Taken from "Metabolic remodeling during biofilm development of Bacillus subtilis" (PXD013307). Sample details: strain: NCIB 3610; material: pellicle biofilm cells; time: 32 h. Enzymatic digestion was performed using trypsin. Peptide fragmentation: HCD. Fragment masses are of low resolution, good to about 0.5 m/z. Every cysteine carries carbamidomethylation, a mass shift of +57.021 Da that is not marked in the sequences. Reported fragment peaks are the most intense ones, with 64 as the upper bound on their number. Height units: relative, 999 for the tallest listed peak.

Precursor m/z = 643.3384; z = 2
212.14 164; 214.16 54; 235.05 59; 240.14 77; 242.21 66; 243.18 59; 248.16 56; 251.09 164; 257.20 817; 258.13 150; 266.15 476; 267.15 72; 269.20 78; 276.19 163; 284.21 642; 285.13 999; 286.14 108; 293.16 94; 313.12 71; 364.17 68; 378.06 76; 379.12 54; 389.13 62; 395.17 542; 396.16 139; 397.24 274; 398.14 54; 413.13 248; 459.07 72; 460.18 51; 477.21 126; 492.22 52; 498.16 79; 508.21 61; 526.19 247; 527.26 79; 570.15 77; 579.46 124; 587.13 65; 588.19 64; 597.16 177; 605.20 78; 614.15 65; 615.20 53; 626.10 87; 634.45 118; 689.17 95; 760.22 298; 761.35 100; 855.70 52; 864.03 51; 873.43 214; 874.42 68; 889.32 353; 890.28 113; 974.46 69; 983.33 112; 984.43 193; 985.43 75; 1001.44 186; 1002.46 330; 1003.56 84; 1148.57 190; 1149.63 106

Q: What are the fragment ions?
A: [(285.13, "b2"), (257.20, "a2"), (284.21, "y2"), (395.17, "b3-H2O"), (266.15, "y2-H2O"), (889.32, "b7"), (1002.46, "b8"), (760.22, "b6 or y6"), (397.24, "y3"), (413.13, "b3"), (526.19, "y4 or b4"), (873.43, "y7"), (984.43, "b8-H2O or y8-NH3"), (1148.57, "y9"), (1001.44, "y8"), (597.16, "b5"), (634.45, "precursor-H2O 2+"), (890.28, "b7 13C"), (1149.63, "y9 13C"), (689.17, "y5"), (1003.56, "b8 13C"), (498.16, "a4"), (974.46, "a8"), (874.42, "y7 13C"), (398.14, "y3 13C")]

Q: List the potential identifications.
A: HFQIAYEIHK
Match confidence: firm, 99%

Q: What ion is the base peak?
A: The peak at m/z 285.13 is the ion b2, which here means the first 2 residues (HF), charge 1+.

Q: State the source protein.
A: Rap phosphatase (rapP, R9RWQ9), residues 253 to 262.

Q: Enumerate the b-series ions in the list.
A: b2, b3, b5, b7 and b8.